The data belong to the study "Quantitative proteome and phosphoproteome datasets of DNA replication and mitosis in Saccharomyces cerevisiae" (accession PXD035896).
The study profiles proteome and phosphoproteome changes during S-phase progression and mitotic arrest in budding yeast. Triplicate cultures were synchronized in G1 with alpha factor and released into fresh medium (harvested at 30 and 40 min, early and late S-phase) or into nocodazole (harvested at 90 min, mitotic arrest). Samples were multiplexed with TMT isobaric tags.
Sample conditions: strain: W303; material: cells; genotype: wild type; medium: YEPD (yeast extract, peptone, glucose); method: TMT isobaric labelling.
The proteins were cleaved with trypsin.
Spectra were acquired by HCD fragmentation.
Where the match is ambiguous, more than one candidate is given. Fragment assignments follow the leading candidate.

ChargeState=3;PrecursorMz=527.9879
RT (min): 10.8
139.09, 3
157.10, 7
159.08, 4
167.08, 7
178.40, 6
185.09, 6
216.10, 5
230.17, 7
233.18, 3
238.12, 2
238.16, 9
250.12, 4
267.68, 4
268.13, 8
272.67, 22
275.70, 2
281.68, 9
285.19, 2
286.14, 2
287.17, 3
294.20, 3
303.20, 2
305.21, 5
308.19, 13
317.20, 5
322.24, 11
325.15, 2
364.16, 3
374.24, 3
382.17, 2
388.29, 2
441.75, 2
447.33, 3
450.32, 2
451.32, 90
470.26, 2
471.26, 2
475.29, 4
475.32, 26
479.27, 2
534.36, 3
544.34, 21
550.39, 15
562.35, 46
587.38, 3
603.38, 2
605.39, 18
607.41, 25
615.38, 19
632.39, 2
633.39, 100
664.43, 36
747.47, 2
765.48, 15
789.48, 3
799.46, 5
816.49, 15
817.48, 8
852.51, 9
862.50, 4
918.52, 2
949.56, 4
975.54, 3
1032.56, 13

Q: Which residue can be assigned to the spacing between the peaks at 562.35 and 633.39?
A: The gap amounts to 71.04; the matching residue is alanine (A) at residue mass 71.04.

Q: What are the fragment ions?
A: 451.32 y1 +K[TMTpro] | 550.39 y2 +V | 275.70 y2(2+) | 607.41 y3 +G | 664.43 y4 +G | 765.48 y5 +T | 852.51 y6 +S | 949.56 y7 +P | 475.29 y7(2+) | 475.32 b1 +[TMTpro]-K[Acetyl] | 238.16 b1(2+) | 562.35 b2 +S | 281.68 b2(2+) | 633.39 b3 +A | 317.20 b3(2+) | 817.48 b5 +PS | 918.52 b6 +T | 975.54 b7 +G | 1032.56 b8 +G | 747.47 y5-18 | 374.24 y5-18(2+) | 544.34 b2-18 | 272.67 b2-18(2+) | 615.38 b3-18 | 308.19 b3-18(2+) | 799.46 b5-18 | 479.27 b7-18(2+) | 447.33 a1 | 534.36 a2 | 605.39 a3 | 789.48 a5 | 157.10 int. GV | 159.08 int. SA | 167.08 int. PS-18 | 185.09 int. PS | 216.10 int. TGG | 268.13 int. PST-18 | 286.14 int. PST | 305.21 tag ion

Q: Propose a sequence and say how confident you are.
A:
1. [TMTpro]-K[Acetyl]SAPSTGGVK[TMTpro] (strong)

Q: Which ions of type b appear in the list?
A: b1, b2, b3, b5, b6, b7 and b8.